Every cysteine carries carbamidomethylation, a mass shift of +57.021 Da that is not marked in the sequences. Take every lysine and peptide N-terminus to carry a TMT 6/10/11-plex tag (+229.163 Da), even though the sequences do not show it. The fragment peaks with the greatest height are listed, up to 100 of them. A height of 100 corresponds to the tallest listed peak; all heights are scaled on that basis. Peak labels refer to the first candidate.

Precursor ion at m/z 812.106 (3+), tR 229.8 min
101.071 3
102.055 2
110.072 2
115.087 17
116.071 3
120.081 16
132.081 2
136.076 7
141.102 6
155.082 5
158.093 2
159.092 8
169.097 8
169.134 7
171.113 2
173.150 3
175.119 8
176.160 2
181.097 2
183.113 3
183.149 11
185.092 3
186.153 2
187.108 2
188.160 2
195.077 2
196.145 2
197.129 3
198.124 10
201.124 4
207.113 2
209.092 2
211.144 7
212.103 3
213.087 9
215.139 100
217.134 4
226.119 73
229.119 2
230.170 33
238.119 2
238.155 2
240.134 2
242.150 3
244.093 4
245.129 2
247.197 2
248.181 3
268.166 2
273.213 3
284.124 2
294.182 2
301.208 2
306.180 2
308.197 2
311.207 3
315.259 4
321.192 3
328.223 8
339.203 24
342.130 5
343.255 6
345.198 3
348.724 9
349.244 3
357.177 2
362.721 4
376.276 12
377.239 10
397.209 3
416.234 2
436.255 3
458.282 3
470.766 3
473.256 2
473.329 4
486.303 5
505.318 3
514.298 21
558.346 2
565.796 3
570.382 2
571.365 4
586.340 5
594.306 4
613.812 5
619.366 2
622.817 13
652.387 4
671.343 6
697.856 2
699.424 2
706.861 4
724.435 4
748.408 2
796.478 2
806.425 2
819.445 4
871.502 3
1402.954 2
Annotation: 215.14 -> y2, 328.22 -> y3, 377.24 -> b1, 514.30 -> b2, 306.18 -> b3++, 724.44 -> b4, 362.72 -> b4++, 871.50 -> b5, 436.26 -> b5++, 565.80 -> b8++, 594.31 -> b9++, 622.82 -> b10++, 671.34 -> b11++, 706.86 -> b12++, 197.13 -> y2-H2O, 470.77 -> b6-H2O++, 613.81 -> b10-H2O++, 697.86 -> b12-H2O++, 349.24 -> a1, 486.30 -> a2, 806.43 -> precursor-NH3+++, 212.10 -> int. GGP, 226.12 -> int. GPA, 339.20 -> int. QIP, 357.18 -> int. IDQ, 397.21 -> int. PAID, 101.07 -> imm. Q, 110.07 -> imm. H, 120.08 -> imm. F, 230.17 -> intact tag
Peptide candidates:
  FHPLFSGDGGPAIDQIPQLPV: 99%
Mods: only the fixed ones | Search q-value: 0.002 | Source protein: Light harvesting protein (Lhcf75, R1EFU9) | Organism: Emiliania huxleyi | Precursor neutral mass: 2433.296 Da

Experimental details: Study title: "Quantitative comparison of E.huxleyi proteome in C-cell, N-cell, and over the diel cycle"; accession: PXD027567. In terms of species, the sample is from Emiliania huxleyi. The enzyme used for digestion was trypsin. Acquired on Q Exactive HF with HCD.